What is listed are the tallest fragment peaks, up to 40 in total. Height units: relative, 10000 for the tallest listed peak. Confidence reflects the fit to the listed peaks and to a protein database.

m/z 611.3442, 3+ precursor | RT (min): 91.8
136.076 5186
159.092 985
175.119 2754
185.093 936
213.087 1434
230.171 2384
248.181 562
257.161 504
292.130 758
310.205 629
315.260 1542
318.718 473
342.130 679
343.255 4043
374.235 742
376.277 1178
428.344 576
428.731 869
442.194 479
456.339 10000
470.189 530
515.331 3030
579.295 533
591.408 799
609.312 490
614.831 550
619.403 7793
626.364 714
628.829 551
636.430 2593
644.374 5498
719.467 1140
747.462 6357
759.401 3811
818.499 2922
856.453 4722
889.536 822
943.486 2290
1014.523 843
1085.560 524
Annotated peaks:
ion	m/z
y1 +R	175.119
y5	515.331
y6 +E	644.374
y7 +D	759.401
y8 +P	856.453
y8++	428.731
y9 +S	943.486
y10 +A	1014.523
y11 +A	1085.560
b1 +(+229.16)-I	343.255
b2 +I	456.339
b3 +Y	619.403
b4 +Q	747.462
b5 +A	818.499
b6 +A	889.536
y2-NH3	257.161
y6-H2O	626.364
a1	315.260
a2	428.344
a3	591.408
a4	719.467
internal-SP	185.093
internal-PD	213.087
internal-YQ	292.130
internal-PDE	342.130
internal-PDEGA	470.189
Y immonium	136.076
tag ion	230.171
Hits:
1. (+229.16)-IIYQAASPDEGALVR [confident, 99%]
Elemental formula: C79[13C]4H135N20[15N]O25
Matched intensity: 88%
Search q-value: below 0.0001
Protein: Phospholipid-transporting ATPase IA (Atp8a1, P70704)
Protein's organism: Mus musculus
Neutral mass: 1831.011 Da
Residues whose order the peaks leave open: G11-V14

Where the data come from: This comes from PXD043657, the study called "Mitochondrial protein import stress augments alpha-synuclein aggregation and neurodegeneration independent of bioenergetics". Sampled organism(s): Mus musculus. Experimental condition: material: spinal cord, Triton X-100 insoluble fraction; extract: 0.5% Triton X-100 insoluble fraction. Proteins were proteolysed with trypsin. These spectra were measured on Orbitrap Fusion Lumos.